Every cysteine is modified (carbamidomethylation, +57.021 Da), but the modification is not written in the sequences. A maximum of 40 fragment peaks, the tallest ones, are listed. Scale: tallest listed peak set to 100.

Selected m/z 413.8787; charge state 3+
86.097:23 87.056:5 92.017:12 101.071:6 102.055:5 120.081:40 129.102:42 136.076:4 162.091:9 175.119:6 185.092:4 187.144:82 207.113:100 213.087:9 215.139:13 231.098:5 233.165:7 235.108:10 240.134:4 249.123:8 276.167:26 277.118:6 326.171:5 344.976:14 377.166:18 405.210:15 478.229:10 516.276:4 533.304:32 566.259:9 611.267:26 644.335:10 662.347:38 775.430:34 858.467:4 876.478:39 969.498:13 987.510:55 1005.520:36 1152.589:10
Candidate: SFETLEKETR, probability 99%
Elemental formula: C53H86N14O20
Monoisotopic mass: 1238.6143 Da
Precursor error: -0.0 ppm
Matched intensity: 76%
Observed mass: 1238.614 Da
Peaks accounted for:
86.097 imm L/I
102.055 imm E
120.081 imm F
175.119 y1
187.144 internal TL-CO
207.113 a2
213.087 internal ET-H2O
215.139 internal TL
231.098 internal ET
235.108 b2
249.123 internal FE-CO
276.167 y2
277.118 internal FE
405.210 y3
516.276 y4-NH3
533.304 y4
644.335 y5-H2O
662.347 y5
775.430 y6
858.467 y7-H2O
876.478 y7
987.510 y8-H2O
1005.520 y8
1152.589 y9

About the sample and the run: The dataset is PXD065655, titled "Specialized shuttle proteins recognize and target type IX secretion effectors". This sample is of Flavobacterium johnsoniae origin. Conditions of this sample: strain: CJ1827 (streptomycin-resistant derivative of ATCC 17061); material: cell lysate; medium: Casitone Yeast Extract (CYE); extract: anti-GFP co-immunoprecipitation after DSSO cross-linking. The peptides come from proteins digested with trypsin. Mass spectrometer: Q Exactive Plus. Where isotope peaks gave a fragment's charge, it was converted to its singly charged m/z.